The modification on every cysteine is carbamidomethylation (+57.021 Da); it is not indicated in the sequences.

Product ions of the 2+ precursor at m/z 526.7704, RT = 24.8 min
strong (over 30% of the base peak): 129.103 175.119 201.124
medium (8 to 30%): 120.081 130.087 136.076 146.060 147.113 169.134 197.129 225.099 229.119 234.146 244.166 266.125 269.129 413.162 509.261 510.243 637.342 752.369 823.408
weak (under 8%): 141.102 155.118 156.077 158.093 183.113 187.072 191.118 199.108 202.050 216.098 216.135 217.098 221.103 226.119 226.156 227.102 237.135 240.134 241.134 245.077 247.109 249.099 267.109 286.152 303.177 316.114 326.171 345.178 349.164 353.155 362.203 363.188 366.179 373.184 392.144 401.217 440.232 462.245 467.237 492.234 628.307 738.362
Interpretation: KADEFVESK (fairly confident)
Chemical formula: C46H73N11O17 | Protein: Lipoprotein (TDE_0730, Q73PR6) | Position in protein: 167-175 | Measured neutral mass: 1051.526 Da | Residues whose order the peaks leave open: K1-D3, E4-V6
Annotation:
ion	m/z
y1-H2O	129.103
y1	147.113
y1-NH3	130.087
F immonium	120.081
y2	234.146
y3-H2O	345.178
b2-NH3	183.113
y2-H2O	216.135
y6	738.362
y3	363.188

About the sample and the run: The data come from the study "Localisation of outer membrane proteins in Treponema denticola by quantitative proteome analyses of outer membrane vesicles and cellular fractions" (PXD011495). Sample origin: Treponema denticola ATCC 35405. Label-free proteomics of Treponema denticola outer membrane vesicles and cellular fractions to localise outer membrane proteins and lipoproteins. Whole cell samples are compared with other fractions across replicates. Sample details: strain: ATCC 35405. Proteolysis: trypsin. MS2 spectra: HCD, acquired on Q Exactive.